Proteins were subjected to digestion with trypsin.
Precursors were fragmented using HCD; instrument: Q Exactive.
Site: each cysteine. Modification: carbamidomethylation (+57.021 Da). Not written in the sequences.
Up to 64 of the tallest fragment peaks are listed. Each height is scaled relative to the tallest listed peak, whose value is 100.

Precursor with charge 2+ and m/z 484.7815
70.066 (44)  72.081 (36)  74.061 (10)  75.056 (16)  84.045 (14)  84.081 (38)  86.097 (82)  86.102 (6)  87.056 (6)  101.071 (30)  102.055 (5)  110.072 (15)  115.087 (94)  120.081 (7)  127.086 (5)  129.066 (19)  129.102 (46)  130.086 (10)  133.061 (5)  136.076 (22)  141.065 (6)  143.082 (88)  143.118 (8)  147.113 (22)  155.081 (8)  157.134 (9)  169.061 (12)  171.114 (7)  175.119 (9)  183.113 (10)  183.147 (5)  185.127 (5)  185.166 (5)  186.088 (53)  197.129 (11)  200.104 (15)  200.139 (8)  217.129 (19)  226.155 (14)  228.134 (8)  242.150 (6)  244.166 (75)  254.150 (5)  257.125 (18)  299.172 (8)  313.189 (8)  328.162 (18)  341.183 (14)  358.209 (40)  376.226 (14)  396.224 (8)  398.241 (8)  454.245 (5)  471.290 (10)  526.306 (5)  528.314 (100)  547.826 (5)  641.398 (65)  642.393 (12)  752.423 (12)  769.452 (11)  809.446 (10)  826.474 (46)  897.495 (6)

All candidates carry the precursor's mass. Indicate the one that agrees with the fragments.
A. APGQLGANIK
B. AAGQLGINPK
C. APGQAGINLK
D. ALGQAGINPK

Final answer: B, AAGQLGINPK. In terms of matched b and y ions, the counts are 1 for A, 11 for B, 1 for C and 7 for D.

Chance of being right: 0.99
Annotation: 70.066 [imm(P)] | 84.045 [imm(Q-NH3)] | 84.081 [imm(K-NH3)] | 86.097 [imm(L/I)] | 87.056 [imm(N)] | 101.071 [imm(Q)] | 115.087 [a2] | 129.066 [AG internal] | 129.102 [y1-H2O] | 130.086 [y1-NH3] | 143.082 [b2] | 143.118 [LG-CO internal] | 147.113 [y1] | 171.114 [LG internal] | 186.088 [GQ internal] | 200.104 [b3] | 200.139 [IN-CO internal] | 226.155 [y2-H2O] | 228.134 [IN internal] | 242.150 [QL internal] | 244.166 [y2] | 257.125 [AGQ internal] | 299.172 [GQL internal] | 328.162 [b4] | 341.183 [y3-NH3] | 358.209 [y3] | 398.241 [LGIN internal] | 471.290 [y4] | 528.314 [y5] | 641.398 [y6] | 769.452 [y7] | 809.446 [y8-NH3] | 826.474 [y8]